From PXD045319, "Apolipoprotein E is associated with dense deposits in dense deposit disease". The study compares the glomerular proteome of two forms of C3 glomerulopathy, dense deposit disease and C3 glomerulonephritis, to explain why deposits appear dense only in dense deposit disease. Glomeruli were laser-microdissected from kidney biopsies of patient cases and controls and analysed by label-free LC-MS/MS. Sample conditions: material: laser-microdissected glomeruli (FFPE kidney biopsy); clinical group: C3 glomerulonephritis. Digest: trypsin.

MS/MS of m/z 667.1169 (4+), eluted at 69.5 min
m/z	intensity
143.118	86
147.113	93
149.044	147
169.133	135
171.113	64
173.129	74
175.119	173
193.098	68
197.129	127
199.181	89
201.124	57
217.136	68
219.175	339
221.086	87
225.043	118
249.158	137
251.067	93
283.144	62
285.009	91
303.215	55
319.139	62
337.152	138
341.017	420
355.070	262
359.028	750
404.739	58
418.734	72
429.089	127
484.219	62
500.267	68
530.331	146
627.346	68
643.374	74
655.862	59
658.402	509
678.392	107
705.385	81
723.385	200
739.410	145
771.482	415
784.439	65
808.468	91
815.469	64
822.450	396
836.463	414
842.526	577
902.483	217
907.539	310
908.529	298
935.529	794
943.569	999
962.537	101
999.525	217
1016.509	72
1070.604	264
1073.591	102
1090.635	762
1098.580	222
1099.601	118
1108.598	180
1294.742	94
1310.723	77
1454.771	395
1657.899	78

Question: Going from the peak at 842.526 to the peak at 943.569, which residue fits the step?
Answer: Here the gap is 101.043, a match for threonine (T) with its residue mass of 101.048.

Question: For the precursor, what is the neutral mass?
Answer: 2664.438 Da [(m/z − 1.00728) × 4].

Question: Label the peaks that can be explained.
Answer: y1 (147.113), y2 (303.215), y4 (530.331), y5 (658.402), y6 (771.482), y7 (842.526), y8 (943.569), y9 (1090.635), y10(2+) (627.346), y11 (1310.723), y11(2+) (655.862), y13 (1454.771), y14(2+) (784.439), y20(2+) (1108.598), b2 (197.129), b6 (678.392), b8 (822.450), b9 (935.529), b10 (1098.580), y9-NH3 (1073.591), y20-H2O(2+) (1099.601), a2 (169.133), a9 (907.539), a10 (1070.604), int GL-CO (143.118), int GL (171.113)

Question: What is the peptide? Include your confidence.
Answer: VPPRIDSGLYLGSGYFTAIQNLRK (high)

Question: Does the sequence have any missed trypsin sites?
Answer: The peptide has 2, after R4 and R23.

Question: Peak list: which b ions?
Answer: b2, b6, b8, b9 and b10.